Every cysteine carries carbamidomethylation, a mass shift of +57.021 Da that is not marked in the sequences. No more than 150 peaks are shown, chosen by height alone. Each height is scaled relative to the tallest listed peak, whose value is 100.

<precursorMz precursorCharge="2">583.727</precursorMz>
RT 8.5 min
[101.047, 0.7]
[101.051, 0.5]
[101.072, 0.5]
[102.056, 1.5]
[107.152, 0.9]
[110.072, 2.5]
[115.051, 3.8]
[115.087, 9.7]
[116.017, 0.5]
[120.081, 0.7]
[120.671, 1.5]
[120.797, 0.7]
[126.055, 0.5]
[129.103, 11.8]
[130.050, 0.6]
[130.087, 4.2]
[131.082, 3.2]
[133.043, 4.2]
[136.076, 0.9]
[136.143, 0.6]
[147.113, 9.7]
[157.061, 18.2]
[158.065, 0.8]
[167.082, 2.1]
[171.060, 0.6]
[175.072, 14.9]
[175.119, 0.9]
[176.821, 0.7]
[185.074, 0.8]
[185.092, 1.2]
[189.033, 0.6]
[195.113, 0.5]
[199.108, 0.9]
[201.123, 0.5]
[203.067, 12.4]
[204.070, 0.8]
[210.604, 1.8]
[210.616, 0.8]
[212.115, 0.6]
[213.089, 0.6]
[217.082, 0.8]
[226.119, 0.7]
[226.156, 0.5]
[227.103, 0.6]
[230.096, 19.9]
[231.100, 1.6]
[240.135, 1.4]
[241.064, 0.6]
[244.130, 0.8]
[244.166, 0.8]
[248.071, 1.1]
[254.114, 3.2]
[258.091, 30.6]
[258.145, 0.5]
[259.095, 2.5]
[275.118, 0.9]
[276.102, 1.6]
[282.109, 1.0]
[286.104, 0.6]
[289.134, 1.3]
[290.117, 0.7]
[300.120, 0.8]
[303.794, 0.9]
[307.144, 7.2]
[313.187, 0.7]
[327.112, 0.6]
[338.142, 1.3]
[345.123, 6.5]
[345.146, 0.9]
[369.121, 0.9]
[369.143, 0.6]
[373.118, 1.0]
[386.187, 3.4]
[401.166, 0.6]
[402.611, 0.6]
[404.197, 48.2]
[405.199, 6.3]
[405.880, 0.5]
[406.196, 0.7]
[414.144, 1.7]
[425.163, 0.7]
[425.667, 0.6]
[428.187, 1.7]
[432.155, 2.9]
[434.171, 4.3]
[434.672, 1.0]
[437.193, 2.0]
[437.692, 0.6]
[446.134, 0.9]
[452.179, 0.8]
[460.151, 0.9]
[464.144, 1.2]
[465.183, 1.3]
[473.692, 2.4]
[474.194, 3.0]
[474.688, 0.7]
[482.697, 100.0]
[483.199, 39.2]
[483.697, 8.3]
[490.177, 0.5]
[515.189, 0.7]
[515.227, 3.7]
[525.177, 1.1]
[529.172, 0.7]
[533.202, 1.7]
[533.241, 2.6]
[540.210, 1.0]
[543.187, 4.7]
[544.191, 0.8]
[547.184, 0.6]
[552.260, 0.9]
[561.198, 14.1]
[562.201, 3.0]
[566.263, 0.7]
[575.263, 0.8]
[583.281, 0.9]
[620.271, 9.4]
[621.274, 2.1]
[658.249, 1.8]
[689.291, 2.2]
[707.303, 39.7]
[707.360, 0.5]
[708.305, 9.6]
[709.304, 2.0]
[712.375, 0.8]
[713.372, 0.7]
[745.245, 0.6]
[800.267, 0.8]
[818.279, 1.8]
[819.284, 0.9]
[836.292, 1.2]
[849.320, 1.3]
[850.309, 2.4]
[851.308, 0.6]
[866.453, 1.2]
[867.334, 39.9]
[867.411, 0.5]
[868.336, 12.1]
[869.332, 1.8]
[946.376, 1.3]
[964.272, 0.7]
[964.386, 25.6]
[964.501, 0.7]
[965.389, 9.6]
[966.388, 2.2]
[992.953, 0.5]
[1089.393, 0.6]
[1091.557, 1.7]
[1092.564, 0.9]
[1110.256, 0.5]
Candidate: SDPCSSEPCK - very strong
Molecular formula: C44H71N13O20S2
Calculated mass: 1165.4380 Da
Matched intensity: 83%
Backbone bonds with an ion: 9 of 9
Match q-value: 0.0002
Neutral mass: 1165.439 Da
Fragment annotation:
imm E: 102.056
y1-H2O: 129.103
y1-NH3: 130.087
imm C(cam): 133.043
y1: 147.113
a2: 175.072
internal-DP-CO: 185.092
internal-EP-CO: 199.108
b2: 203.067
b2 M+1: 204.070
internal-DP: 213.089
internal-SE: 217.082
internal-EP: 227.103
internal-PC-CO: 230.096
internal-PC-CO M+1: 231.100
internal-CS: 248.071
internal-PC: 258.091
internal-PC M+1: 259.095
b3-H2O: 282.109
y2-H2O: 289.134
y2-NH3: 290.117
b3: 300.120
y2: 307.144
internal-PCS-H2O: 327.112
internal-PCS: 345.123
y6-H2O^2+: 345.146
internal-DPC: 373.118
y3-H2O: 386.187
internal-SSEP: 401.166
y3: 404.197
y3 M+1: 405.199
y7-H2O^2+: 425.163
y7-H2O^2+ M+1: 425.667
a4: 432.155
y7^2+: 434.171
y7^2+ M+1: 434.672
b4: 460.151
internal-CSSE: 464.144
y8-H2O^2+: 473.692
y8^2+: 482.697
y8^2+ M+1: 483.199
y8^2+ M+2: 483.697
y4-H2O: 515.227
b5-H2O: 529.172
y4: 533.241
y9^2+: 540.210
b5: 547.184
internal-PCSSE: 561.198
internal-PCSSE M+1: 562.201
y5: 620.271
y5 M+1: 621.274
internal-PCSSEP: 658.249
y6-H2O: 689.291
y6: 707.303
y6 M+1: 708.305
y6 M+2: 709.304
b7-H2O: 745.245
y7-H2O: 849.320
y7-NH3: 850.309
y7-NH3 M+1: 851.308
y7: 867.334
y7 M+1: 868.336
y7 M+2: 869.332
y8-H2O: 946.376
y8: 964.386
y8 M+1: 965.389
y8 M+2: 966.388

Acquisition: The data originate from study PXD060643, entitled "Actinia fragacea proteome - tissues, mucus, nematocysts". Taxonomy: Actinia fragacea. Experimental condition: extract: SDT buffer protein extract, trypsin digest. Enzymatic digestion was performed using trypsin. The spectra come from Q Exactive HF, and fragmentation was by HCD.